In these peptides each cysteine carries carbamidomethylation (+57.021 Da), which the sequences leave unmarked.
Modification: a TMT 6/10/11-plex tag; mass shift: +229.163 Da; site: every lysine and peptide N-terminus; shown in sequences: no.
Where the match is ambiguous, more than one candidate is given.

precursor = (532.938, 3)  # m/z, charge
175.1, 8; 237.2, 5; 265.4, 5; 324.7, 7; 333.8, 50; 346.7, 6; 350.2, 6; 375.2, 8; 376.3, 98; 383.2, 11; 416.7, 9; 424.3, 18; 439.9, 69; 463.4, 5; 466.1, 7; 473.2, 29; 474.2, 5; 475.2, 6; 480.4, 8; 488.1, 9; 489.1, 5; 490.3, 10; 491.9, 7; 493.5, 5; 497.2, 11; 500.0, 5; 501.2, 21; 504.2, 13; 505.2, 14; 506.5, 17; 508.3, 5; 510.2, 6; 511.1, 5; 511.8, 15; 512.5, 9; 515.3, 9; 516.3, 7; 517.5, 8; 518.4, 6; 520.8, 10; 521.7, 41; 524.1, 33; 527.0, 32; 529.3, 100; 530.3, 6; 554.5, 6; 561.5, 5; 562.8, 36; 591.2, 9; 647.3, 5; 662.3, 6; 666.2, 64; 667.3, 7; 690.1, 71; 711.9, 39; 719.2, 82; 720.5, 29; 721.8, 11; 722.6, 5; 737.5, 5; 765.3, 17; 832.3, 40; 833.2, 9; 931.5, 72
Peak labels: 175.1 y1 +R; 529.3 y4 +PQE; 666.2 y5 +H; 333.8 y5 2+; 765.3 y6 +V; 383.2 y6 2+; 439.9 y7 2+ +I; 497.2 y8 2+ +D; 562.8 y9 2+ +M; 473.2 b3 +GAD; 719.2 b5 +MD; 832.3 b6 +I; 416.7 b6 2+; 931.5 b7 +V; 711.9 b11 2+; 488.1 y8-H2O 2+; 527.0 precursor-H2O 3+; 474.2 b3 isotope; 530.3 y4 isotope; 667.3 y5 isotope; 833.2 b6 isotope
Sequence: GADMDIVHPQER
Probability correct: 99%
Mods: only the fixed ones; Calculated monoisotopic mass: 1595.7929 Da; Intensity explained: 55%; Cleavages seen: 7 of 11; Precursor neutral mass: 1595.792 Da; Residues the ladder does not order: G1-D3, P9-E11

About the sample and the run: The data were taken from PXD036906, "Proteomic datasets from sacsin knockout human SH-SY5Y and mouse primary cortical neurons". The sample analysed here came from Mus musculus. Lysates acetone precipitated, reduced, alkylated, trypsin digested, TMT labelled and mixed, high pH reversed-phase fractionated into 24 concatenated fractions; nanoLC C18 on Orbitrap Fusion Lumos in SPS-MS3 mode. For digestion, trypsin was used. The peptide ions were fragmented by CID. Fragment masses are of low resolution, good to about 0.5 m/z.